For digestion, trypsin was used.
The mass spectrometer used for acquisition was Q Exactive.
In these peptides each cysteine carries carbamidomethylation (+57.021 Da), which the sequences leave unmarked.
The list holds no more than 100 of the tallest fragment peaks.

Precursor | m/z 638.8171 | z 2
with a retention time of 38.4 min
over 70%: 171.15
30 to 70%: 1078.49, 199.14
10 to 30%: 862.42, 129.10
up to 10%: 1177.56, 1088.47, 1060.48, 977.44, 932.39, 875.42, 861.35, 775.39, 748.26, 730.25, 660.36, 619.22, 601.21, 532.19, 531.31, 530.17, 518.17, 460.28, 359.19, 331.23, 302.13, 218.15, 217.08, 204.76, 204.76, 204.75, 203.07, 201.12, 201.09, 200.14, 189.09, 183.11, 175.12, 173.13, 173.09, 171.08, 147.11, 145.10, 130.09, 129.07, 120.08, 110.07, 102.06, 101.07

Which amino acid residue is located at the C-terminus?
K (lysine).

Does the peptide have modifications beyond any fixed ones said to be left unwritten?
No, there is none to report.

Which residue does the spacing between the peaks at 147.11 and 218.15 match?
Spacing 71.04 -> alanine (A), residue mass 71.04.

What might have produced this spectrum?
VVTDSDEAELAK
Estimated confidence: 99%

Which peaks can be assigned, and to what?
147.11 (y1) | 218.15 (y2) | 331.23 (y3) | 460.28 (y4) | 531.31 (y5) | 660.36 (y6) | 775.39 (y7) | 862.42 (y8) | 977.44 (y9) | 1078.49 (y10) | 1177.56 (y11) | 199.14 (b2) | 129.10 (y1-H2O) | 130.09 (y1-NH3) | 200.14 (y2-H2O) | 201.12 (y2-NH3) | 1060.48 (y10-H2O) | 171.15 (a2) | 173.09 (internal EA-CO) | 189.09 (internal TD-CO) | 201.09 (internal EA) | 203.07 (internal DS) | 217.08 (internal TD) | 102.06 (imm. E)

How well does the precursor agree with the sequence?
Expected m/z 638.8170; deviation +0.2 ppm.

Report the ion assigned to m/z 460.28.
m/z 460.28 represents y4, namely the last 4 residues (ELAK), charge 1+.

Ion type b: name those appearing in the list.
b2.